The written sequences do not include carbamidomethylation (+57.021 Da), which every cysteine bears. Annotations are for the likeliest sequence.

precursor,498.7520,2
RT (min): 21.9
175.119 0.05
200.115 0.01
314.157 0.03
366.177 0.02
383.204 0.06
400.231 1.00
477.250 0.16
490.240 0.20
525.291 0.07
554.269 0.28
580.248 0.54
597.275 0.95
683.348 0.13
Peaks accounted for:
* 175.119 = y1
* 400.231 = y3
* 683.348 = y6
* 200.115 = b1
* 314.157 = b2
* 597.275 = b5
* 383.204 = y3-NH3
* 580.248 = b5-NH3
* 490.240 = p-NH3++
Peptide: (carb)-RNPADPQR (85%)
Elemental formula: C39H65N17O14; Theoretical neutral mass: 995.4897 Da; Bond coverage: 4 of 7; Observed mass: 995.489 Da; Order not fixed by the main ion series: P3-D5, P6-Q7

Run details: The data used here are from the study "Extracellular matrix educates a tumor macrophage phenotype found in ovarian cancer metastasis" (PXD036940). Source organism: Homo sapiens. Sample details: clinical group: ovarian cancer metastasis; extract: ECM enrichment, urea solubilization, trypsin digest. Protease used: trypsin. MS instrument: Q Exactive.